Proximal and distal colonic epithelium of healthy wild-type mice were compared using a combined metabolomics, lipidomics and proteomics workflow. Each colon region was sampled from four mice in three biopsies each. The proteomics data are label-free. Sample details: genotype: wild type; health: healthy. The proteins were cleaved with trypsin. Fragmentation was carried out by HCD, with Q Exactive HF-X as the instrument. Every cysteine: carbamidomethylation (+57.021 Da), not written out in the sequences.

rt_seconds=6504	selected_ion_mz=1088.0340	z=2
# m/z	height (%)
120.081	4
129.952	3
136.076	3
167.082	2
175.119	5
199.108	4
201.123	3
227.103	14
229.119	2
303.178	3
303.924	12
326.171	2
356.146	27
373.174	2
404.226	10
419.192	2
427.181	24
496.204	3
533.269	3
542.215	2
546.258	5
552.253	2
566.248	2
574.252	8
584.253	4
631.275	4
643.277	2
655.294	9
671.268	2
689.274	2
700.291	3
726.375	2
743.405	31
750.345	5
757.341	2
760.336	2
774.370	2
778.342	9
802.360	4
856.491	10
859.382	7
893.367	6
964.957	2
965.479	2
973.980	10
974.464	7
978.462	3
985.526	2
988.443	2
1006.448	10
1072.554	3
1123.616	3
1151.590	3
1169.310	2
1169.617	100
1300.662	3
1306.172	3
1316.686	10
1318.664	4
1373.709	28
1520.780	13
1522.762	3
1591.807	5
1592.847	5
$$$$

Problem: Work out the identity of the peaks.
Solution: y(1) +R (175.119), y(2) +Q (303.178), y(3) +T (404.226), y(4) +E (533.269), y(6) +PL (743.405), y(7) +L (856.491), y(8) +E (985.526), y(9) +S (1072.554), y(10) +P (1169.617), y(11) +F (1316.686), y(12) +G (1373.709), y(13) +F (1520.780), y(14) +A (1591.807), y(17)²⁺ +PEE (973.980), b(2) +DL (229.119), b(3) +P (326.171), b(5) +EE (584.253), b(6) +A (655.294), b(7) +F (802.360), b(8) +G (859.382), b(9) +F (1006.448), y(6)-NH3 (726.375), b(5)-H2O (566.248), b(9)-H2O (988.443), a(2) (201.123), a(7) (774.370), a(9) (978.462), internal-PE-CO (199.108), internal-PE (227.103), internal-PEE (356.146), internal-PEEA (427.181), internal-PEEAF (574.252), internal-PEEAFG (631.275), imm(F) (120.081)

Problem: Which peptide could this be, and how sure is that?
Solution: DLPEEAFGFPSELPLETQR (99%)

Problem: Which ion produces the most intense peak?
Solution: m/z 1169.617 is due to y(10), that is, the last 10 residues (PSELPLETQR), charge 1+.

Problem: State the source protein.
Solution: Sulfate transporter (Slc26a2, Q62273), residues 15 to 33.

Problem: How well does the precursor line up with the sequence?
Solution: Compared with the calculated m/z (1088.0339), the error amounts to +0.1 ppm.

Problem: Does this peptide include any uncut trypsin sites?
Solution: Missed sites: 0.